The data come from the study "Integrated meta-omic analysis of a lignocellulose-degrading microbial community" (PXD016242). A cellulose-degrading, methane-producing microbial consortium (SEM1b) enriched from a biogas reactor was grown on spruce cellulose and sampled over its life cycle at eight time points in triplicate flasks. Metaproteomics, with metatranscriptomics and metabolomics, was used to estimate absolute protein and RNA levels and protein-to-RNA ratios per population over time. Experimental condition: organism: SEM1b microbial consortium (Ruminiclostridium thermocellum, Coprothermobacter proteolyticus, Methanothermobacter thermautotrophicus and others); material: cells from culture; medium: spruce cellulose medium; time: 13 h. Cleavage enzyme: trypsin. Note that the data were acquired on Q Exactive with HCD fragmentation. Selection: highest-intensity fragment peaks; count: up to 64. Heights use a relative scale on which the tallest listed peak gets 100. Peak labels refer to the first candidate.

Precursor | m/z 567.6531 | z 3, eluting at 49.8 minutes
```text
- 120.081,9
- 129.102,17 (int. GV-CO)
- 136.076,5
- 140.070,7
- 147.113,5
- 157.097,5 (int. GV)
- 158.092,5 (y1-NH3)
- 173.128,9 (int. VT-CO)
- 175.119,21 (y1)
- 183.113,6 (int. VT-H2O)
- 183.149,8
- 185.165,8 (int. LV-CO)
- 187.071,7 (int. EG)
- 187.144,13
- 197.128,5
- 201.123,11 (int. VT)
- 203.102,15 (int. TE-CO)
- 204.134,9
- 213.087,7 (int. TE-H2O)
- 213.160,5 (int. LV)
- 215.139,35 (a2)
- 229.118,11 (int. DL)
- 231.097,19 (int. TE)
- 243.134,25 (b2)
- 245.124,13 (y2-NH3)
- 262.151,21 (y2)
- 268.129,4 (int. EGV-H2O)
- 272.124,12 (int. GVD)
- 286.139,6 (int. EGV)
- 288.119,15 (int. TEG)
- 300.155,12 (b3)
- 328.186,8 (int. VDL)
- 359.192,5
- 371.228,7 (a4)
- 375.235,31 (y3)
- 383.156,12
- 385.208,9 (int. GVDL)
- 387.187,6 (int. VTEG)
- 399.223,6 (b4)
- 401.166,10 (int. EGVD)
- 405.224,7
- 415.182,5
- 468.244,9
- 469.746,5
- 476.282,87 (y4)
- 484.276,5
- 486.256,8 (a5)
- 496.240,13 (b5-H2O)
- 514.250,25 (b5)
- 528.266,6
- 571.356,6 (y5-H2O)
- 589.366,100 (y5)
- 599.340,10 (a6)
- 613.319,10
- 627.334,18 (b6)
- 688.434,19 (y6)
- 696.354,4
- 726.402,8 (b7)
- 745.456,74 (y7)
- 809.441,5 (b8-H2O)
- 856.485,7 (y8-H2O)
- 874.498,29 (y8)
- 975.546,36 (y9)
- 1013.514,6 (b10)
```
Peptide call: IEGVDLVTEGVLTISR
Probability: 0.99
Calculated monoisotopic mass: 1699.9356 Da
Mass error: +1.1 ppm
Protein match: Stage II sporulation protein E (Cthe_0427, A3DCI6)
Position in protein: 288-303
Organism: Acetivibrio thermocellus